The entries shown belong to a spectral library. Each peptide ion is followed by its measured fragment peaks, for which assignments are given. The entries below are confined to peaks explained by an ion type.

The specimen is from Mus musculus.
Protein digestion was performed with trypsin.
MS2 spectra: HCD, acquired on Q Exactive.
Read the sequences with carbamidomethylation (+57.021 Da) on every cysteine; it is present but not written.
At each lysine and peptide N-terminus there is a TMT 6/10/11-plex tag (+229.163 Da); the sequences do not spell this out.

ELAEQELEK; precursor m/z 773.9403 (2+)
102.06 ... 0.030 <Imm-E>
230.17 ... 1.000 <tag ion>
331.22 ... 0.156 <a1>
359.21 ... 0.405 <b1>
376.28 ... 0.281 <y1>
444.30 ... 0.063 <a2>
472.30 ... 0.232 <b2>
505.32 ... 0.120 <y2>
543.33 ... 0.162 <b3>
618.40 ... 0.114 <y3>
644.38 ... 0.040 <a4>
672.38 ... 0.156 <b4>
747.44 ... 0.062 <y4>
800.44 ... 0.108 <b5>
858.48 ... 0.030 <y5-17>
875.50 ... 0.069 <y5>
929.48 ... 0.129 <b6>
1004.55 ... 0.052 <y6>
1042.56 ... 0.055 <b7>
1075.58 ... 0.063 <y7>
1171.60 ... 0.052 <b8>
1188.67 ... 0.058 <y8>
Match probability: 99%